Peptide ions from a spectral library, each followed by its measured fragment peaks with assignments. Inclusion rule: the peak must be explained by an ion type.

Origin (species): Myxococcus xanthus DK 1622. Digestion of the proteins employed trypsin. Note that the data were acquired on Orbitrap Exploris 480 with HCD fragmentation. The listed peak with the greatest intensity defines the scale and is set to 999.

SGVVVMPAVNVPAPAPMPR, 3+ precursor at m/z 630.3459
250.636	55	y4(2+)
255.146	23	y2-NH3
268.165	67	internal PAV
272.174	43	y2
313.187	86	internal VNV
315.203	63	a4
334.681	201	y6(2+)
337.187	24	internal PAPA
343.198	165	b4
382.208	146	internal PAVN
399.205	29	internal VMPA
414.271	27	a5
418.725	68	y8(2+)
442.265	111	b5
481.277	160	internal PAVNV
500.265	176	y4
571.307	27	y5
573.306	96	b6
658.860	37	y13(2+)
668.355	377	y6
724.386	31	y14(2+)
739.392	68	y7
741.394	55	b8
819.416	19	y8-NH3
836.444	999	y8
840.465	45	b9
954.502	66	b10
1049.554	75	y10
1053.578	25	b11
Assignment confidence: probable

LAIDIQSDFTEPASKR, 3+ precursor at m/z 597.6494
279.672	169	y5(2+)
300.158	183	internal AID
357.178	116	internal DIQ
385.245	88	a4
413.239	235	b4
558.337	833	y5
569.277	230	y10(2+)
624.303	218	y11-H2O(2+)
624.799	378	y11-NH3(2+)
633.313	523	y11(2+)
687.384	221	y6
689.855	446	y12(2+)
738.362	95	y13-H2O(2+)
747.367	999	y13(2+)
788.426	366	y7
794.912	94	y14-H2O(2+)
795.399	152	y14-NH3(2+)
803.908	862	y14(2+)
839.419	506	y15(2+)
935.497	224	y8
1050.530	196	y9
1137.555	531	y10
1265.622	125	y11
Assignment confidence: confident

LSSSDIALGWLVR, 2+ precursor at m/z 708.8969
270.146	99	b3-H2O
272.088	73	internal SSD-H2O
274.188	80	y2
288.157	34	b3
290.099	102	internal SSD
300.155	30	internal DIA
357.179	66	b4-H2O
375.187	30	b4
377.130	77	internal SSSD
387.271	114	y3
403.185	35	internal SSDI
413.241	27	internal DIAL
462.218	39	a5
472.199	115	b5-H2O
490.213	172	b5
575.300	57	a6
585.290	27	b6-H2O
603.301	41	b6
630.373	730	y5
656.332	59	b7-H2O
674.339	102	b7
743.457	522	y6
814.494	999	y7
927.578	318	y8
1042.604	234	y9
1129.637	249	y10
1216.667	404	y11
1303.705	184	y12
Assignment confidence: confident